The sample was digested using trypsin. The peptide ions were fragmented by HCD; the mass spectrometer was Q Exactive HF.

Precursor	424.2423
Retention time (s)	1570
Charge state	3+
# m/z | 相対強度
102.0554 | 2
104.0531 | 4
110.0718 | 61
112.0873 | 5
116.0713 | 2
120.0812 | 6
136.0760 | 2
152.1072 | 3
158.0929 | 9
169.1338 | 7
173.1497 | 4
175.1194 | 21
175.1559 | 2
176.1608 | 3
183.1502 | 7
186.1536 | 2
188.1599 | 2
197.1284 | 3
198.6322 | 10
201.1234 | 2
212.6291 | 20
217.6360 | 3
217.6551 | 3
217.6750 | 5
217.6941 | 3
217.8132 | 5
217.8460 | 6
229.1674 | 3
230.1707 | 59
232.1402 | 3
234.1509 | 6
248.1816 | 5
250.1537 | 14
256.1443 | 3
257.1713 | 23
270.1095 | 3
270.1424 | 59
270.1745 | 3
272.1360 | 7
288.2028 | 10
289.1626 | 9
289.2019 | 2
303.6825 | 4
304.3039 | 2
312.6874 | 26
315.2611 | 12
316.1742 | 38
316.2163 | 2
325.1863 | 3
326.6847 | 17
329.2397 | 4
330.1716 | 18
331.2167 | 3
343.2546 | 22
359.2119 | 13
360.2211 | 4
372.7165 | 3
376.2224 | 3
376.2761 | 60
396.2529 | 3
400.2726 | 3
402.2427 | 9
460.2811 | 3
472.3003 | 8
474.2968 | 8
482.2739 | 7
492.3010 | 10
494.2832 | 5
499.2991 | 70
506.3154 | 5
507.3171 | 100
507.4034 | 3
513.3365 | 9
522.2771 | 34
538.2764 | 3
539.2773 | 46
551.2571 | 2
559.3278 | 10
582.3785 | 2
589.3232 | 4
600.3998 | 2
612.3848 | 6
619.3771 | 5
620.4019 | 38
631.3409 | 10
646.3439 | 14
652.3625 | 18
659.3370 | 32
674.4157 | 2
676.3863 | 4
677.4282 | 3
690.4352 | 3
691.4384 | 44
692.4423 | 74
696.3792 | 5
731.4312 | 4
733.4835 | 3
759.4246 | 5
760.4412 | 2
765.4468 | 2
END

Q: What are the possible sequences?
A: [TMT6plex]-EYHLPINR [very high]

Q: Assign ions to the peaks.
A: {"102.0554": "immonium E", "110.0718": "immonium H", "112.0873": "immonium R-NH3", "136.0760": "immonium Y", "158.0929": "y1-NH3", "175.1194": "y1", "230.1707": "cleaved tag", "250.1537": "y4++", "272.1360": "y2-NH3", "289.1626": "y2", "325.1863": "internal-PIN", "330.1716": "b3++", "331.2167": "a1", "359.2119": "b1", "402.2427": "y3", "482.2739": "y4-NH3", "494.2832": "a2", "499.2991": "y4", "522.2771": "b2", "612.3848": "y5", "631.3409": "a3", "659.3370": "b3"}

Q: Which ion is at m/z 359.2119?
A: Identity of m/z 359.2119: b1 - the first residue (E), charge 1+.

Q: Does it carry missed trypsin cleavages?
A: No, none.

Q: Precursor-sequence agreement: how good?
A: Calc. m/z 424.2417, error +1.4 ppm.